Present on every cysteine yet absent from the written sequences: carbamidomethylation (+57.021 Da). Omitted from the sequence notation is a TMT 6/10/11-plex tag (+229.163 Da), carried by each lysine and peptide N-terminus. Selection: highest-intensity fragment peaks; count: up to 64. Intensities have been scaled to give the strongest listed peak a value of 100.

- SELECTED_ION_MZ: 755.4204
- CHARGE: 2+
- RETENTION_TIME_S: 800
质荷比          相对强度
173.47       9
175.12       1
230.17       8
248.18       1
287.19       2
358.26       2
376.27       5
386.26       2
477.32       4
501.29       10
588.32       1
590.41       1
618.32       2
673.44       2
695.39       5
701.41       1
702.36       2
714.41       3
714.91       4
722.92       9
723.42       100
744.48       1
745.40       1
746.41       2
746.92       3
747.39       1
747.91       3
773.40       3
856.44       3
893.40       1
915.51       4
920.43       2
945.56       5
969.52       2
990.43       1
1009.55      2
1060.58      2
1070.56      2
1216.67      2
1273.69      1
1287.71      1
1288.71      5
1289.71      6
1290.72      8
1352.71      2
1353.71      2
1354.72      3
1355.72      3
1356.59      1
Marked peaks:
- y1, 376.27
- y2, 477.32
- y3, 590.41
- y7, 1009.55
- b1, 287.19
- b2, 386.26
- b3, 501.29
- b4, 588.32
- b5, 702.36
- b6, 773.40
- b7, 920.43
- y4-CH4SO, 673.44
- y5-CH4SO, 744.48
- y7-CH4SO, 945.56
- y8-CH4SO, 1060.58
- b7-CH4SO, 856.44
- b8-CH4SO, 969.52
- b9-CH4SO, 1070.56
- a2, 358.26
- a6, 745.40
- prec-CH4SO 2+, 723.42
- prec-H2O 2+, 746.41
- whole tag, 230.17
- prec-H2O 2+ M+1, 746.92
Best match: GVDSNAM[Oxidation]ITK
Certainty: 99%
Elemental formula: C58[13C]8H114N14[15N]2O21S; Calculated mass: 1508.8274 Da; Share of listed intensity explained: 67%; Bond coverage: 9 of 9; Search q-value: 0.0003; Source protein: Ca3427-like PBP 2 domain-containing protein (CTHT_0050400, G0SD13); Location: 291-300; Residues whose order the peaks leave open: none

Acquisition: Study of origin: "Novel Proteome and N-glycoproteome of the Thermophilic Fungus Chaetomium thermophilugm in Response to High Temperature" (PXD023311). Organism(s): Thermochaetoides thermophila. Experimental condition: strain: CGMCC 3.17990; material: mycelium; medium: CCM medium; time: 3 days growth; temperature: 30, 50 and 55 °C mixed in one TMT set; fraction: 1. The proteins were cleaved with trypsin. MS2 spectra: HCD, acquired on Q Exactive Plus.